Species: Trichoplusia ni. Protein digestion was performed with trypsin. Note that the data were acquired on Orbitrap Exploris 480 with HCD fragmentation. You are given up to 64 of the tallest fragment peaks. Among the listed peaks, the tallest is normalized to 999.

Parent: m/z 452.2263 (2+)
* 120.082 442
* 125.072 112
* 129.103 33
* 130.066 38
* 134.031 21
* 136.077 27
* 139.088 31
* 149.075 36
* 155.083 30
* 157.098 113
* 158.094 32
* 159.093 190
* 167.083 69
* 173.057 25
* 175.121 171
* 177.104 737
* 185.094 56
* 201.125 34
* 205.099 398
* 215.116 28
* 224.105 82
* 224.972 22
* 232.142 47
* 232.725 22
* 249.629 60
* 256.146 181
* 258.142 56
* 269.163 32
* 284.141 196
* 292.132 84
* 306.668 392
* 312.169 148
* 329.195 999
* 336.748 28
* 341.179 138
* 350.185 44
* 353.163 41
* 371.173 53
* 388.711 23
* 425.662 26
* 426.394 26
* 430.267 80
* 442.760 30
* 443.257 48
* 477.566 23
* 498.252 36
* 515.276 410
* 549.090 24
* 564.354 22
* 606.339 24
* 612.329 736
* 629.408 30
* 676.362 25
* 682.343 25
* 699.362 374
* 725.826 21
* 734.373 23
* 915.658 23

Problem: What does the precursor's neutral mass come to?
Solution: 902.438 Da, from (m/z − 1.00728) × 2.

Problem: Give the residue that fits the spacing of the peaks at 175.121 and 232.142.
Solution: The peaks are 57.021 apart, matching glycine (G) with residue mass 57.021.

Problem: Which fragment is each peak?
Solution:
| m/z | ion |
|---|---|
| 120.082 | immonium F |
| 155.083 | int. PG |
| 157.098 | int. SP-CO |
| 158.094 | y1-NH3 |
| 159.093 | immonium W |
| 167.083 | int. SP-H2O |
| 175.121 | y1 |
| 177.104 | a2 |
| 185.094 | int. SP |
| 205.099 | b2 |
| 215.116 | y2-NH3 |
| 232.142 | y2 |
| 249.629 | y4-NH3²⁺ |
| 256.146 | int. PW-CO |
| 258.142 | y4²⁺ |
| 284.141 | int. PW |
| 292.132 | b3 |
| 306.668 | y5²⁺ |
| 312.169 | y3-NH3 |
| 329.195 | y3 |
| 341.179 | y6-H2O²⁺ |
| 350.185 | y6²⁺ |
| 371.173 | b4-H2O |
| 498.252 | y4-NH3 |
| 515.276 | y4 |
| 612.329 | y5 |
| 699.362 | y6 |

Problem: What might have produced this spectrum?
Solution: GFSPWPGR
Assignment confidence: 99%

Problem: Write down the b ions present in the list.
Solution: b2 and b3.

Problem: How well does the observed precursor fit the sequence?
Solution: The theoretical m/z is 452.2272, which gives an error of -2.0 ppm.

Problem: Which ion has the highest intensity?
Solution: m/z 329.195 is due to y3, that is, the last 3 residues (PGR), charge 1+.